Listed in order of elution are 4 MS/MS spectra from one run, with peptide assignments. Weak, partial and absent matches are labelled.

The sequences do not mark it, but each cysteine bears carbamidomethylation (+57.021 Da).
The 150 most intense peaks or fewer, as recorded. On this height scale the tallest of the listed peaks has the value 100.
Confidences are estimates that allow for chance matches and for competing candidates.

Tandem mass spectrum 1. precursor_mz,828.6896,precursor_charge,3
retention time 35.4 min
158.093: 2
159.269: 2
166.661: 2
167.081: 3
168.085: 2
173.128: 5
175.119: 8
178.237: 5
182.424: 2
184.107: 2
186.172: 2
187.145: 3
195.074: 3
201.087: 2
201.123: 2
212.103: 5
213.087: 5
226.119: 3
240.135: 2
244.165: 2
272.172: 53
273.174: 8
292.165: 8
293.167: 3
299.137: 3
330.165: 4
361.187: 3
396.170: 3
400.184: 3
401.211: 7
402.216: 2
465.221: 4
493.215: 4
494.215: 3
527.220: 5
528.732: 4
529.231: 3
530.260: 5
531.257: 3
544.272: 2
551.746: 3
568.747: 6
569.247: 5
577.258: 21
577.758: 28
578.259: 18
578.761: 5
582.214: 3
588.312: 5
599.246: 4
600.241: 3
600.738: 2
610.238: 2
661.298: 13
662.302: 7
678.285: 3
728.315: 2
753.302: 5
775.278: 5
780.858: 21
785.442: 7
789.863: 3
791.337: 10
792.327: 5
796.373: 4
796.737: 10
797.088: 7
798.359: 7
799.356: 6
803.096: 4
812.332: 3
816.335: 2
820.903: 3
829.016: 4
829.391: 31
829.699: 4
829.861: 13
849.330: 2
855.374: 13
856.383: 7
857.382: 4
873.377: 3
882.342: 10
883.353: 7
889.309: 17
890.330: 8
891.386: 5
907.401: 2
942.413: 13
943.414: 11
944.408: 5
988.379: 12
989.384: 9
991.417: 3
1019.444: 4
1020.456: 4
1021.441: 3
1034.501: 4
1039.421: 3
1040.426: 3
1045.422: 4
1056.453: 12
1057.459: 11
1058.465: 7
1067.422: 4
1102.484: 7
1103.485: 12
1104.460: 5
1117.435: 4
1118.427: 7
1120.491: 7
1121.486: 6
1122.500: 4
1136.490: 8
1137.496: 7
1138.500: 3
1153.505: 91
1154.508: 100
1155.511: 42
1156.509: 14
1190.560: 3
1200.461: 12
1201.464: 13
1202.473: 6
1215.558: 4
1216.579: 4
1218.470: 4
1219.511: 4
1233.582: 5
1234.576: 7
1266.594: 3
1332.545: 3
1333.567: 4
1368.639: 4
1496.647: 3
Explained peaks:
175.119 → y1 +R
272.172 → y2 +P
401.211 → y3 +E
530.260 → y4 +E
661.298 → y5 +M
798.359 → y6 +H
855.374 → y7 +G
942.413 → y8 +S
1056.453 → y9 +N
528.732 → y9^2+
1153.505 → y10 +P
577.258 → y10^2+
1266.594 → y11 +I
292.165 → b2 +KY
889.309 → b7
988.379 → b8 +V
1117.435 → b9 +E
1218.470 → b10 +T
158.093 → y1-NH3
1039.421 → y9-NH3
1136.490 → y10-NH3
568.747 → y10-NH3^2+
789.863 → y14-NH3^2+
361.187 → b3-H3PO4
791.337 → b7-H3PO4
396.170 → b7-H3PO4^2+
1019.444 → b9-H3PO4
1120.491 → b10-H3PO4
1200.461 → b10-H2O
1233.582 → b11-H3PO4
184.107 → internal PN-CO
212.103 → internal PN
299.137 → internal PNS
330.165 → internal VET
493.215 → internal PNSGH
273.174 → y2 iso1
293.167 → b2 iso1
402.216 → y3 iso1
529.231 → y9^2+ iso1
569.247 → y10-NH3^2+ iso1
577.758 → y10^2+ iso1
578.259 → y10^2+ iso2
578.761 → y10^2+ iso3
662.302 → y5 iso1
799.356 → y6 iso1
856.383 → y7 iso1
857.382 → y7 iso2
943.414 → y8 iso1
989.384 → b8 iso1
1020.456 → b9-H3PO4 iso1
1040.426 → y9-NH3 iso1
1057.459 → y9 iso1
1058.465 → y9 iso2
1121.486 → b10-H3PO4 iso1
1137.496 → y10-NH3 iso1
1138.500 → y10-NH3 iso2
1154.508 → y10 iso1
1155.511 → y10 iso2
1156.509 → y10 iso3
1201.464 → b10-H2O iso1
1202.473 → b10-H2O iso2
1234.576 → b11-H3PO4 iso1
Top hit: KYS[Phospho]NSDNVETIPNSGHMEEPR
Conf.: possible, 55%
Alternative assignments: KYSNS[Phospho]DNVETIPNSGHMEEPR, possible, 45%
Same sequence; the site is what is uncertain.

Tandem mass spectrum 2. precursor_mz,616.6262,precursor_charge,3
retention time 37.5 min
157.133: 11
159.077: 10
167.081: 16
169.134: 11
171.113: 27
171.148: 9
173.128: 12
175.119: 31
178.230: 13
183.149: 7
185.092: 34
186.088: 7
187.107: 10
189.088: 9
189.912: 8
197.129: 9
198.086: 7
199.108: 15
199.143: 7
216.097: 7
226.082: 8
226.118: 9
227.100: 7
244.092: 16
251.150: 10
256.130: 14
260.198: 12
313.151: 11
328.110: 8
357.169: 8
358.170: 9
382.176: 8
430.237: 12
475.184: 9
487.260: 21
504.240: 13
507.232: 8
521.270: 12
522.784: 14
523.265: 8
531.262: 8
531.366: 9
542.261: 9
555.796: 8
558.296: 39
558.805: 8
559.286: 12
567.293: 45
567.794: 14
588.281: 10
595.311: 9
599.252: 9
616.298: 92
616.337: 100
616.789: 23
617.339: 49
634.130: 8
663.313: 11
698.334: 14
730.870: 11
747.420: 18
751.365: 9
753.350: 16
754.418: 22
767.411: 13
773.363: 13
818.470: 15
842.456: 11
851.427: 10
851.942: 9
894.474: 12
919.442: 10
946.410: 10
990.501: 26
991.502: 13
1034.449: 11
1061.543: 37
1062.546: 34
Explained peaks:
175.119 → y1 +R
430.237 → y4 +PTG
487.260 → y5 +G
558.296 → y6 +A
754.418 → y8 +PV
185.092 → b2 +[Acetyl]-AA
256.130 → b3 +A
313.151 → b4 +G
542.261 → b7 +SAA
894.474 → y10-H3PO4
167.081 → b2-H2O
382.176 → b5-H2O
186.088 → internal GAG
198.086 → internal AGS-H2O
216.097 → internal AGS
226.118 → internal AGP
Top hit: [Acetyl]-AAAGSAAVSGAGT[Phospho]PVAGPTGR
Conf.: probable, 85%
Alternative assignments: [Acetyl]-AAAGSAAVS[Phospho]GAGTPVAGPTGR, unlikely, 10%
Same sequence; the site is what is uncertain.

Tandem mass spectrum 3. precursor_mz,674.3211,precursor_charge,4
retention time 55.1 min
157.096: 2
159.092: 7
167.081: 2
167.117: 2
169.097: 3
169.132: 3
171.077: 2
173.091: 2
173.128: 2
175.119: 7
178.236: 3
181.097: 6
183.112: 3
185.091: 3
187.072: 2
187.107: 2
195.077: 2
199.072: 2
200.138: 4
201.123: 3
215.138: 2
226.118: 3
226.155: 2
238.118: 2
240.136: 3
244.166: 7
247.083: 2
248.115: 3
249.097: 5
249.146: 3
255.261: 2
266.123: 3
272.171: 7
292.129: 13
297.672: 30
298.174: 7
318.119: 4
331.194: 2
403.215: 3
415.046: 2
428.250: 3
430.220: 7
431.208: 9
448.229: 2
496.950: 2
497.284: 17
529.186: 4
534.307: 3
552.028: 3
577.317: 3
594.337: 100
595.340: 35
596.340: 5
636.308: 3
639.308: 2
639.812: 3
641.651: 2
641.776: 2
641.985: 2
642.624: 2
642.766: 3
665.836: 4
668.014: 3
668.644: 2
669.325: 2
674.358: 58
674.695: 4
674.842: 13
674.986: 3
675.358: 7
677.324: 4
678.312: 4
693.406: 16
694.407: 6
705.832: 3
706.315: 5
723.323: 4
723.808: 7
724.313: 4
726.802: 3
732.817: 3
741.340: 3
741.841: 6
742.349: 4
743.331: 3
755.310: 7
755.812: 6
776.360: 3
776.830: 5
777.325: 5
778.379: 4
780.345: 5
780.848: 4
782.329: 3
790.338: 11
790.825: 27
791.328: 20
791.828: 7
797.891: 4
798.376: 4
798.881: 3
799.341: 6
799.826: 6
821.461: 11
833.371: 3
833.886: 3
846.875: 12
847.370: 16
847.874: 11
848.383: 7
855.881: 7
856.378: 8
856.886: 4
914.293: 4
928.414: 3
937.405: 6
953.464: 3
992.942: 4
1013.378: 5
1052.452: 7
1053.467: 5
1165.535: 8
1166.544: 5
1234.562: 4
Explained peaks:
175.119 → y1 +R
272.171 → y2 +P
497.284 → y4 +PQ
249.146 → y4^2+
594.337 → y5 +P
297.672 → y5^2+
693.406 → y6 +V
821.461 → y7 +Q
266.123 → b2 +QH
799.341 → b15^2+
855.881 → b16^2+ +L
937.405 → b17^2+ +Y
577.317 → y5-NH3
248.115 → b2-H2O
249.097 → b2-NH3
448.229 → b4-H3PO4
529.186 → b4-NH3
726.802 → b13-NH3^2+
755.310 → b14-NH3^2+
790.338 → b15-H2O^2+
790.825 → b15-NH3^2+
846.875 → b16-H2O^2+
847.370 → b16-NH3^2+
928.414 → b17-H2O^2+
992.942 → b18-NH3^2+
157.096 → internal PS-CO
167.081 → internal PS-H2O
185.091 → internal PS
226.118 → internal PQ
292.129 → internal YQ
298.174 → internal LPS
595.340 → y5 iso1
596.340 → y5 iso2
694.407 → y6 iso1
755.812 → b14-NH3^2+ iso1
791.328 → b15-NH3^2+ iso1
791.828 → b15-NH3^2+ iso2
847.874 → b16-NH3^2+ iso1
848.383 → b16-NH3^2+ iso2
856.378 → b16^2+ iso1
856.886 → b16^2+ iso2
Top hit: QHS[Phospho]LPSSEHLGTDGALYQVPPQPR
Conf.: possible, 60%
Alternative assignments: QHSLPSS[Phospho]EHLGTDGALYQVPPQPR, unlikely, 10%; QHSLPS[Phospho]SEHLGTDGALYQVPPQPR, unlikely, 10%; QHSLPSSEHLGT[Phospho]DGALYQVPPQPR, unlikely, 10%; anything else, unlikely, 10%
Same sequence; the site is what is uncertain.

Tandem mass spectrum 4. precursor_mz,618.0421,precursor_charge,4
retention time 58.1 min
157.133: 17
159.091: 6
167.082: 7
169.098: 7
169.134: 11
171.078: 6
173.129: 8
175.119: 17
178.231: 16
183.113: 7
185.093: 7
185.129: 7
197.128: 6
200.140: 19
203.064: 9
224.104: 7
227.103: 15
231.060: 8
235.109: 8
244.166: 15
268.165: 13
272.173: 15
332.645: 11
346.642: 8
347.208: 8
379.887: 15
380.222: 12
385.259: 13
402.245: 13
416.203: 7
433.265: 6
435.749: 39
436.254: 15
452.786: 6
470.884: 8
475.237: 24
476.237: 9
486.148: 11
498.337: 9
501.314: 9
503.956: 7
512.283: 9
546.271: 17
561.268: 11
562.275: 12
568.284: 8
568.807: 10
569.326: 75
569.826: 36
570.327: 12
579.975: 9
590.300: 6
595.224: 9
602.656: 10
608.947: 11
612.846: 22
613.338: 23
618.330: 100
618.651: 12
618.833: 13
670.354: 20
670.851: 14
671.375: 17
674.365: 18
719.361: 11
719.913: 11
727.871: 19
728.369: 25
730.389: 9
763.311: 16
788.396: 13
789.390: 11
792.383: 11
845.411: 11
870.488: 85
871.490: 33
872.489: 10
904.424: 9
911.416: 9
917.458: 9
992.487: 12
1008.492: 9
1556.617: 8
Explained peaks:
475.237 → y4
546.271 → y5 +A
674.365 → y6 +K
870.488 → y8 +PV
435.749 → y8^2+
569.326 → y11^2+ +PGL
379.887 → y11^3+
612.846 → y12^2+ +S
670.354 → y13^2+ +D
727.871 → y14^2+ +D
200.140 → b2 +AK
347.208 → b3 +F
512.283 → y10-NH3^2+
719.361 → y14-NH3^2+
183.113 → b2-NH3
788.396 → b8-H3PO4
167.082 → internal SP-H2O
169.098 → internal AP
169.134 → internal PV-CO
185.093 → internal SP
197.128 → internal PV
231.060 → internal DD
268.165 → internal PGL
380.222 → y11^3+ iso1
436.254 → y8^2+ iso1
476.237 → y4 iso1
569.826 → y11^2+ iso1
570.327 → y11^2+ iso2
670.851 → y13^2+ iso1
728.369 → y14^2+ iso1
871.490 → y8 iso1
872.489 → y8 iso2
Top hit: AKFS[Phospho]IGSDEDDSPGLPVKAPCAK
Conf.: possible, 55%
Alternative assignments: AKFSIGS[Phospho]DEDDSPGLPVKAPCAK, possible, 40%
Same sequence; the site is what is uncertain.

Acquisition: Taxonomy: Mus musculus. Conditions of this sample: strain: C57; material: sensorimotor cortex homogenate; treatment: monomeric alpha-synuclein (control); time: 3 months post-injection; extract: phosphopeptide enrichment (PolyMAC). Protein digestion was performed with trypsin. Acquisition details: instrument Orbitrap Fusion Lumos, fragmentation HCD.